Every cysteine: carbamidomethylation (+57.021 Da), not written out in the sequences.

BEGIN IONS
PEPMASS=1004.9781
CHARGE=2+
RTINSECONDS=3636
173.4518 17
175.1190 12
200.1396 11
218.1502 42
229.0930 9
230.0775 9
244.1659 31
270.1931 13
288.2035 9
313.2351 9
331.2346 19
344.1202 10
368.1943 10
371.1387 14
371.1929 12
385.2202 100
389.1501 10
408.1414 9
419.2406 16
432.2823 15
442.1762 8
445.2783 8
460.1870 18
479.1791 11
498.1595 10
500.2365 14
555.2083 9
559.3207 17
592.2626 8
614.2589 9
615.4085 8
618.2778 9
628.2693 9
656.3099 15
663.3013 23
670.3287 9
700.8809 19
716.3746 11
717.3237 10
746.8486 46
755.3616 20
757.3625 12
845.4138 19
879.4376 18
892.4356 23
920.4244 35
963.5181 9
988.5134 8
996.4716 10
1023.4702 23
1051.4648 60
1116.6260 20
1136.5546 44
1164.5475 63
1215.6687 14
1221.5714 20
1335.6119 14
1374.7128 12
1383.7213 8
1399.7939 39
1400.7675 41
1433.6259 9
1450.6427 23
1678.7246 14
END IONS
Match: RIN(+0.98)GGGNSYMIGNDNNIAK
How sure: 99%
Share of listed intensity explained: 54%
Precursor neutral mass: 2007.942 Da
Identified fragments:
200.1396: y_2-H2O
218.1502: y_2
229.0930: internal-NN
230.0775: internal-ND
270.1931: b_2
331.2346: y_3
344.1202: internal-NDN
368.1943: b_3-NH3
385.2202: b_3
445.2783: y_4
559.3207: y_5
670.3287: b_7
746.8486: y_14-H2O^2+
757.3625: b_8
845.4138: y_8
920.4244: b_9
996.4716: precursor-NH3^2+
1023.4702: a_10
1051.4648: b_10
1136.5546: a_11
1164.5475: b_11
1221.5714: b_12
1335.6119: b_13
1433.6259: b_14-NH3
1450.6427: b_14
1678.7246: b_16

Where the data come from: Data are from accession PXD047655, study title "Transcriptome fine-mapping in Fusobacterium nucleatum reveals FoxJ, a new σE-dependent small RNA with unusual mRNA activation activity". The sample material stems from Fusobacterium nucleatum subsp. nucleatum ATCC 23726. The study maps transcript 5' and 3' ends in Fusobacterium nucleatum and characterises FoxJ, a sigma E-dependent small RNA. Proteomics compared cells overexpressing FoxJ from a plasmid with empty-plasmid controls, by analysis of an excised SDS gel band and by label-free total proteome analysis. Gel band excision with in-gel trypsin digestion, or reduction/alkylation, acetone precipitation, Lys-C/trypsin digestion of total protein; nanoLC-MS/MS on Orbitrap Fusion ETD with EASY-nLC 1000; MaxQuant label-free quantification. Sample details: strain: ATCC 23726; material: cells; genome: NZ_CP028109.1. Protein digestion was performed with trypsin. Data were collected with HCD fragmentation on Orbitrap Fusion.